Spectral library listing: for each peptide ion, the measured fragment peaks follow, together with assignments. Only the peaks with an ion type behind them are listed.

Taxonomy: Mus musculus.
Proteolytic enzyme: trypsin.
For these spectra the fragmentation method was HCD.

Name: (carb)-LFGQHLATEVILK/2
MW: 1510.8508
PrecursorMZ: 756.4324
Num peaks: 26
101.072 6 Imm-Q
110.072 30 Imm-H
120.081 51 Imm-F
129.102 100 a1
130.086 38 y1-NH3
147.113 73 y1
157.098 9 b1
242.186 17 y2-H2O
260.197 59 y2
304.166 21 b2
361.186 7 b3
373.281 17 y3
472.350 10 y4
512.314 8 y9 2+
604.851 10 y11 2+
626.304 22 b5
678.386 6 y12 2+
739.386 10 b6
773.476 37 y7
810.425 20 b7
886.559 32 y8
893.456 6 b8-H2O
1023.622 27 y9
1040.518 35 b9
1139.585 32 b10
1252.670 21 b11
Confidence: probable, 85%

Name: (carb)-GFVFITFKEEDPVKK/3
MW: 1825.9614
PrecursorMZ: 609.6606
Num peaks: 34
101.035 2 b1
120.081 100 Imm-F
129.102 26 y1-H2O
130.086 3 y1-NH3
147.113 6 y1
187.144 2 int IT-CO
197.128 3 int PV
215.139 2 int IT
219.149 12 int FV-CO
220.107 2 a2
233.165 9 int FI-CO
247.144 9 int FV
248.103 25 b2
257.197 4 y2-H2O
261.160 5 int FI
275.208 11 y2
276.170 4 int FK
319.177 3 a3
325.223 3 int PVK
344.197 3 int FIT-H2O
347.172 9 b3
362.208 4 int FIT
471.329 25 y4
486.772 4 y8 2+
560.305 3 y9 2+
667.372 6 y11 2+
667.874 7 y11 2+ isotope
715.400 3 y6
740.906 10 y12 2+
790.443 5 y13 2+
844.438 9 y7
972.533 8 y8
1119.606 5 y9
1220.655 9 y10
Confidence: probable, 85%

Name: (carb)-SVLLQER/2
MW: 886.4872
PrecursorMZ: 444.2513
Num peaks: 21
103.051 2 a1
131.045 7 b1
158.092 3 y1-NH3
175.119 26 y1
185.165 5 int VL-CO
199.181 9 int LL-CO
212.103 41 b2-H2O
213.160 3 int VL
227.175 2 int LL
230.114 24 b2
242.150 6 int LQ
287.135 3 y2-NH3
304.162 10 y2
343.198 6 b3
414.211 3 y3-H2O
415.193 8 y3-NH3
432.220 42 y3
528.278 3 y4-NH3
545.304 89 y4
658.388 100 y5
757.457 13 y6
Confidence: probable, 90%

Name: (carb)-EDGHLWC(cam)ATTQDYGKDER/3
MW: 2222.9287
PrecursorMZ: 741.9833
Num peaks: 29
101.072 13 Imm-Q
102.055 7 Imm-E
110.072 27 Imm-H
133.043 8 Imm-C(cam)
136.076 27 Imm-Y
159.092 5 Imm-W
173.056 14 b1
175.119 26 y1
230.113 5 int TQ
244.093 5 int QD
304.162 100 y2
384.188 8 y6 2+
419.188 5 y3
454.168 21 a4
482.161 40 b4
497.215 5 y8-NH3 2+
567.251 5 a5
595.245 31 b5
604.307 32 y5
767.369 47 y6
781.325 22 b6
882.393 55 y7
941.346 12 b7
992.439 5 y8-H2O
993.434 14 y8-NH3
1010.456 24 y8
1012.389 14 b8
1111.500 28 y9
1212.552 8 y10
Confidence: probable, 90%